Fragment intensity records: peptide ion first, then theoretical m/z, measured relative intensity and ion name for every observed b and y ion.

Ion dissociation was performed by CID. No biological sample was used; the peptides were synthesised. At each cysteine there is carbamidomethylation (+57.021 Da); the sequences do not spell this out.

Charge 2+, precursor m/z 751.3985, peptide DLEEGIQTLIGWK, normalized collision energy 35
845.49: 100% [y7]
1112.58: 85% [b10]
390.21: 82% [y3]
657.31: 59% [b6]
1015.59: 58% [y9]
1355.68: 58% [b12]
717.43: 54% [y6]
1144.64: 39% [y10]
503.30: 37% [y4]
637.34: 37% [y11 2+]
999.50: 26% [b9]
785.37: 21% [b7]
958.57: 18% [y8]
616.38: 17% [y5]
487.20: 15% [b4]
544.22: 14% [b5]
1169.60: 13% [b11]
886.42: 10% [b8]
358.16: 10% [b3]
333.19: 8% [y2]
1273.68: 7% [y11]
229.12: 5% [b2]
693.89: 3% [y12 2+]
572.82: 2% [y10 2+]
359.22: 2% [y6 2+]
508.30: 1% [y9 2+]
423.25: 1% [y7 2+]

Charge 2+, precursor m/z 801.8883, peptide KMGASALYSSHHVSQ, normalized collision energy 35
685.34: 100% [b13 2+]
635.80: 57% [b12 2+]
737.84: 45% [y14 2+]
728.85: 36% [b14 2+]
1133.54: 24% [b11]
470.24: 22% [y4]
944.42: 20% [y8]
694.33: 16% [y6]
781.36: 15% [y7]
672.32: 15% [y13 2+]
1057.51: 11% [y9]
659.35: 10% [b7]
822.42: 9% [b8]
607.29: 9% [y5]
1270.60: 8% [b12]
1215.58: 8% [y11]
1128.54: 6% [y10]
546.27: 6% [b6]
909.45: 5% [b9]
608.29: 5% [y11 2+]
1369.67: 4% [b13]
1343.63: 4% [y13]
475.23: 4% [b5]
996.48: 4% [b10]
643.81: 3% [y12 2+]
388.20: 3% [b4]
455.23: 3% [b9 2+]
567.27: 3% [b11 2+]
1474.67: 2% [y14]
1286.61: 2% [y12]
330.18: 2% [b7 2+]
333.18: 2% [y3]
317.16: 2% [b3]
234.11: 1% [y2]
260.14: 1% [b2]
1456.70: 1% [b14]
391.18: 1% [y7 2+]

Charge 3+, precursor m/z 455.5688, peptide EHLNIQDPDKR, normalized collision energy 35
549.80: 100% [y9 2+]
493.26: 54% [y8 2+]
258.15: 42% [y4 2+]
436.24: 21% [y7 2+]
152.11: 20% [y2 2+]
303.21: 19% [y2]
379.69: 17% [y6 2+]
380.19: 17% [b3]
515.29: 17% [y4]
531.75: 10% [b9 2+]
418.24: 10% [y3]
315.66: 9% [y5 2+]
630.32: 8% [y5]
175.12: 7% [y1]
494.24: 7% [b4]
267.11: 6% [b2]
304.16: 6% [b5 2+]
607.32: 4% [b5]
850.41: 3% [b7]
618.33: 3% [y10 2+]
1062.49: 2% [b9]
368.19: 2% [b6 2+]
735.38: 2% [b6]
758.38: 1% [y6]
871.46: 1% [y7]
474.23: 1% [b8 2+]
134.06: 1% [b2 2+]

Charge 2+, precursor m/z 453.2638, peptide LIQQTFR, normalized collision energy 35
679.35: 100% [y5]
340.18: 44% [y5 2+]
227.18: 31% [b2]
551.29: 28% [y4]
423.24: 15% [y3]
355.23: 13% [b3]
322.19: 13% [y2]
175.12: 12% [y1]
396.72: 8% [y6 2+]
584.34: 4% [b5]
731.41: 3% [b6]
792.44: 2% [y6]
483.29: 2% [b4]
276.15: 2% [y4 2+]

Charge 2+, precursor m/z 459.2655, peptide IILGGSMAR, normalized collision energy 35
691.36: 100% [y7]
227.18: 44% [b2]
578.27: 37% [y6]
346.18: 12% [y7 2+]
340.26: 11% [b3]
521.25: 10% [y5]
397.28: 4% [b4]
804.44: 2% [y8]
402.72: 2% [y8 2+]
377.20: 2% [y3]
464.23: 1% [y4]
246.16: 1% [y2]
743.41: 1% [b8]
541.33: 1% [b6]
175.12: 1% [y1]
672.37: 1% [b7]
261.13: 1% [y5 2+]
232.62: 1% [y4 2+]

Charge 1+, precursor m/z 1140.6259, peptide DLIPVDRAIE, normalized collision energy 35
1025.60: 100% [y9]
488.28: 25% [y4]
993.57: 17% [b9]
799.43: 9% [y7]
809.45: 9% [b7]
880.49: 5% [b8]
912.51: 4% [y8]
603.31: 1% [y5]
439.26: 1% [b4]
653.35: 1% [b6]
538.32: 1% [b5]
702.38: 1% [y6]
342.20: 1% [b3]

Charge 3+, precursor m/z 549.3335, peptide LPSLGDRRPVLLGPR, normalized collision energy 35
532.35: 100% [y9 2+]
583.31: 47% [b6]
751.48: 29% [y7]
454.30: 14% [y8 2+]
687.91: 14% [b13 2+]
448.26: 13% [b8 2+]
736.44: 9% [b14 2+]
718.43: 8% [y13 2+]
468.28: 6% [b5]
555.36: 5% [y5]
442.28: 5% [y4]
602.86: 4% [b11 2+]
766.95: 4% [y14 2+]
659.40: 4% [b12 2+]
329.19: 3% [y3]
211.14: 3% [b2]
298.18: 3% [b3]
589.86: 2% [y10 2+]
618.37: 2% [y11 2+]
739.41: 2% [b7]
496.79: 2% [b9 2+]
376.24: 2% [y7 2+]
907.58: 2% [y8]
175.12: 2% [y1]
674.91: 1% [y12 2+]
411.26: 1% [b4]
654.43: 1% [y6]
272.17: 1% [y2]
895.51: 1% [b8]
278.18: 1% [y5 2+]
221.64: 1% [y4 2+]
327.72: 1% [y6 2+]
165.10: 1% [y3 2+]
1091.63: 1% [b10]
1063.68: 1% [y9]
546.32: 1% [b10 2+]
992.56: 1% [b9]
1178.71: 1% [y10]
1204.72: 1% [b11]
1374.82: 1% [b13]
1235.73: 1% [y11]

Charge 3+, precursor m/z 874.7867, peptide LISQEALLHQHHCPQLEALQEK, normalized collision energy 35
1198.59: 100% [y20 2+]
1055.57: 50% [y9]
830.46: 39% [y7]
1026.53: 36% [y17 2+]
784.39: 33% [b13 2+]
1091.05: 31% [y18 2+]
934.47: 31% [y15 2+]
832.92: 23% [b14 2+]
991.01: 22% [y16 2+]
1018.01: 20% [b17 2+]
1174.10: 20% [b20 2+]
1238.62: 20% [b21 2+]
1215.60: 18% [y10]
745.36: 16% [y12 2+]
1053.53: 15% [b18 2+]
676.84: 14% [y11 2+]
704.38: 13% [b12 2+]
571.31: 13% [b5]
528.29: 11% [y9 2+]
1005.57: 10% [b9]
588.34: 10% [y5]
1352.66: 9% [y11]
717.38: 9% [y6]
953.49: 9% [b16 2+]
809.39: 9% [y13 2+]
755.43: 8% [b7]
1133.63: 8% [b10]
1270.69: 8% [b11]
642.35: 7% [b6]
1407.75: 6% [b12]
608.31: 6% [y10 2+]
567.32: 5% [b10 2+]
896.95: 4% [b15 2+]
404.21: 4% [y3]
442.27: 4% [b4]
276.16: 4% [y2]
1489.72: 3% [y12]
517.30: 3% [y4]
314.21: 3% [b3]
503.29: 3% [b9 2+]
1567.78: 2% [b13]
1255.13: 2% [y21 2+]
635.85: 2% [b11 2+]
359.19: 2% [y6 2+]
958.52: 2% [y8]
877.92: 2% [y14 2+]
868.51: 1% [b8]
1617.78: 1% [y13]
259.15: 1% [y4 2+]

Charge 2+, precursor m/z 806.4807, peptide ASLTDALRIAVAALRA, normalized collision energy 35
562.87: 100% [y11 2+]
770.96: 18% [y15 2+]
761.96: 17% [b15 2+]
784.50: 12% [y8]
671.42: 6% [y7]
1182.68: 5% [b12]
1111.65: 4% [b11]
527.35: 4% [y10 2+]
727.45: 4% [y14 2+]
941.54: 3% [b9]
1012.58: 3% [b10]
620.38: 3% [y12 2+]
506.79: 3% [b10 2+]
556.33: 2% [b11 2+]
672.36: 2% [b7]
501.31: 2% [y5]
670.90: 2% [y13 2+]
627.36: 1% [b13 2+]
430.28: 1% [y4]
828.46: 1% [b8]
940.61: 1% [y9]
591.85: 1% [b12 2+]
1366.81: 1% [b14]
1239.75: 1% [y12]
488.24: 1% [b5]
600.38: 1% [y6]
559.27: 1% [b6]
471.27: 1% [b9 2+]
373.21: 1% [b4]
1253.72: 1% [b13]
1053.69: 1% [y10]
1124.73: 1% [y11]
272.16: 1% [b3]
359.24: 1% [y3]
1340.80: 1% [y13]
246.16: 1% [y2]
1522.91: 1% [b15]

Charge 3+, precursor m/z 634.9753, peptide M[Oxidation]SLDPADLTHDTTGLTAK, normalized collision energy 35
720.87: 100% [y14 2+]
778.38: 71% [y15 2+]
834.93: 59% [y16 2+]
489.30: 26% [y5]
579.31: 25% [y11 2+]
606.76: 23% [b11 2+]
560.24: 23% [b5]
348.16: 21% [b3]
878.91: 19% [b17 2+]
463.19: 19% [b4]
878.44: 15% [y17 2+]
590.35: 14% [y6]
235.07: 13% [b2]
859.39: 12% [b8]
806.43: 12% [y8]
843.39: 11% [b16 2+]
746.30: 10% [b7]
691.40: 10% [y7]
472.25: 8% [y9 2+]
245.16: 7% [y5 2+]
943.48: 7% [y9]
657.29: 6% [b12 2+]
1044.53: 6% [y10]
736.32: 6% [b14 2+]
549.25: 5% [b10 2+]
672.34: 5% [y13 2+]
432.28: 4% [y4]
218.15: 3% [y2]
346.20: 3% [y7 2+]
960.43: 3% [b9]
319.20: 1% [y3]
1313.57: 1% [b12]
1555.76: 1% [y15]
1272.64: 1% [y12]

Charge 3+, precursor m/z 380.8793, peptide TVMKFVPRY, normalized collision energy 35
470.76: 100% [y7 2+]
435.24: 35% [y3]
201.12: 13% [b2]
353.70: 9% [b6 2+]
218.12: 7% [y3 2+]
520.29: 4% [y8 2+]
681.37: 4% [y5]
607.33: 3% [b5]
706.40: 2% [b6]
534.30: 1% [y4]
338.18: 1% [y2]
405.24: 1% [y6 2+]
480.28: 1% [b8 2+]
460.26: 1% [b4]
332.16: 1% [b3]
304.17: 1% [b5 2+]
182.08: 1% [y1]
267.66: 1% [y4 2+]
809.47: 1% [y6]
402.23: 1% [b7 2+]
169.59: 1% [y2 2+]

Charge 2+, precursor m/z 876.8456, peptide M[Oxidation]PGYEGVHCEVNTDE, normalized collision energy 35
803.32: 100% [b14 2+]
803.33: 100% [y14 2+]
1275.51: 44% [b11]
745.81: 32% [b13 2+]
1159.47: 22% [y10]
695.28: 21% [b12 2+]
1003.38: 20% [y8]
1176.44: 16% [b10]
638.26: 13% [b11 2+]
478.18: 11% [y4]
1288.51: 11% [y11]
750.31: 9% [b7]
1508.60: 9% [y13]
594.22: 8% [b5]
1389.56: 8% [b12]
1047.40: 7% [b9]
887.37: 7% [b8]
588.73: 6% [b10 2+]
754.80: 6% [y13 2+]
1451.57: 5% [y12]
577.25: 5% [y5]
465.18: 5% [b4]
580.24: 4% [y10 2+]
364.14: 4% [y3]
706.29: 3% [y6]
1102.45: 2% [y9]
1490.60: 2% [b13]
263.09: 2% [y2]
866.32: 2% [y7]
651.24: 2% [b6]
302.12: 1% [b3]
524.20: 1% [b9 2+]
1605.63: 1% [b14]
1605.65: 1% [y14]
726.29: 1% [y12 2+]
444.19: 1% [b8 2+]
644.76: 1% [y11 2+]
502.19: 1% [y8 2+]
245.10: 1% [b2]